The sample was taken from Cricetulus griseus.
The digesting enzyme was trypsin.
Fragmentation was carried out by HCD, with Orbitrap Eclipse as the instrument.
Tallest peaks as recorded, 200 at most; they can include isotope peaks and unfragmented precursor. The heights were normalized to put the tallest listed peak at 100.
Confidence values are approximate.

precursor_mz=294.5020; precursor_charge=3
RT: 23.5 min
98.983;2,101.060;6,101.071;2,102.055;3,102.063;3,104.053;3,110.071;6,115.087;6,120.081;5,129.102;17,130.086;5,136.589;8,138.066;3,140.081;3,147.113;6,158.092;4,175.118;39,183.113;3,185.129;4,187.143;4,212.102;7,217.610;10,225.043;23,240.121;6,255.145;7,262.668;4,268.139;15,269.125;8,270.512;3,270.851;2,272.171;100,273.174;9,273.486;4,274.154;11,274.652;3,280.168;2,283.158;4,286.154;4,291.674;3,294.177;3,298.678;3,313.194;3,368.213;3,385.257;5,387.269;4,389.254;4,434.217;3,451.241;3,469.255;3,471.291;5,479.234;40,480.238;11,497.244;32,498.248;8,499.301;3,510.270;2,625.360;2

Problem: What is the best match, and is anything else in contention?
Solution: ERPNLPR [almost certain]

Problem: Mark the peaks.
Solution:
a1	102.055
y2++	136.589
y1-NH3	158.092
y1	175.118
int. PN	212.102
b4-H2O++	240.121
y2-NH3	255.145
b2-H2O	268.139
b2-NH3	269.125
y2	272.171
y2 13C	273.174
b2	286.154
y5++	298.678
y6-NH3++	368.213
y3	385.257
b4-H2O	479.234
b4-H2O 13C	480.238
b4	497.244
b4 13C	498.248
y4	499.301